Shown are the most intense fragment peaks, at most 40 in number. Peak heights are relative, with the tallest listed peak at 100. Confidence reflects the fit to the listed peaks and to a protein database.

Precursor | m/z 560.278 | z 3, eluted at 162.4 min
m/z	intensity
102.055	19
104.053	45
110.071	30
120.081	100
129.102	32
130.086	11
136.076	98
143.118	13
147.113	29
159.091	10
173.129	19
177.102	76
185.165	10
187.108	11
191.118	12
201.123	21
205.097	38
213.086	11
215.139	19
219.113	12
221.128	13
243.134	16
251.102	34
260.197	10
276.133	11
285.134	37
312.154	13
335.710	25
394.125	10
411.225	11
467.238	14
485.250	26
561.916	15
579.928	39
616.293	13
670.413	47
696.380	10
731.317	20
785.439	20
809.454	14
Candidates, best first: {"HFTVMN[+0.9840]YDPDVVLK": "99%"}
Modified residues: deamidation on N6 | Chemical formula: C77H115N17O23S | Backbone bonds with an ion: 8 of 13 | From protein: Tubulin--tyrosine ligase-like protein 12 (TTLL12, Q14166) | Protein's organism: Homo sapiens
Explained peaks: immonium M at 104.053, immonium H at 110.071, immonium F at 120.081, y1-H2O at 129.102, y1-NH3 at 130.086, immonium Y at 136.076, y1 at 147.113, TV-CO internal at 173.129, TV internal at 201.123, DP internal at 213.086, y2 at 260.197, b2 at 285.134, PDV internal at 312.154, y6++ at 335.710, N[+0.9840]YD internal at 394.125, PDVV internal at 411.225, b4-H2O at 467.238, b4 at 485.250, b5 at 616.293, y6 at 670.413, b6 at 731.317, y7 at 785.439

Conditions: The sample under study is from Homo sapiens. Experimental condition: material: prostate tissue (FFPE); method: Super-SILAC spike-in, Q Exactive; extract: whole cell protein extract, FASP, SAX fractionated. enzyme=trypsin. Which fragmentation method? HCD.